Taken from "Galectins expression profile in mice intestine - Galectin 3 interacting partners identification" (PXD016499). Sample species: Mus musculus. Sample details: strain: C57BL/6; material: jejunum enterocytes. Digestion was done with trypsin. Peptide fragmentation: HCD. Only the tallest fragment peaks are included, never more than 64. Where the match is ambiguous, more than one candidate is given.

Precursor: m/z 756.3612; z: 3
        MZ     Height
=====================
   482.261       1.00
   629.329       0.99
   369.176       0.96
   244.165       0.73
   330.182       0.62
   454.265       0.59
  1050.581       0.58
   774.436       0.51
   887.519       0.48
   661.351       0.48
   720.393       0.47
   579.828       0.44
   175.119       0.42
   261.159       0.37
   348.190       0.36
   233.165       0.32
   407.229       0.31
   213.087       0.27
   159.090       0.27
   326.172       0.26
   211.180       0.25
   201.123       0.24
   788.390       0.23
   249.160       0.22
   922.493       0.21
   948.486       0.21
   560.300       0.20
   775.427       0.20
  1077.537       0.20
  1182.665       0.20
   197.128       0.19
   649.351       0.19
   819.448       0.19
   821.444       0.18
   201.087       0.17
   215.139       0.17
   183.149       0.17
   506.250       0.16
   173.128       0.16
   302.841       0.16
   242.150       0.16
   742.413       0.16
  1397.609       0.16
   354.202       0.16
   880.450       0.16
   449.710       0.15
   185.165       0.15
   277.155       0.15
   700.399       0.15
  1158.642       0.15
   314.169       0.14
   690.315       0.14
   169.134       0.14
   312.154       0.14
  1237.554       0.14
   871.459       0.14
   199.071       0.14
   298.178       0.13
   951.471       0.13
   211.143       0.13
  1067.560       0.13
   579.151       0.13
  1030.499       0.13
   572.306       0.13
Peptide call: [+26.0157]-LGDGLFLQC[+57.0215]C[+57.0215]EEVAELYPK (90%)
Mods: an acetaldehyde adduct on the N-terminus, carbamidomethylation on C9 and carbamidomethylation on C10
Intensity explained: 38%
Bonds covered: 14 of 18
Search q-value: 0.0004
Peak annotations: b5 = 482.261, b6 = 629.329, b4 = 369.176, y2 = 244.165, a5 = 454.265, y6 = 720.393, y3 = 407.229, y9 = 1077.537, b2 = 197.128, y5 = 649.351, y7 = 819.448, b7 = 742.413, y11 = 1397.609, internal AEL = 314.169, a2 = 169.134, b3 = 312.154, internal C[+57.0215]C[+57.0215]EE = 579.151, b9 = 1030.499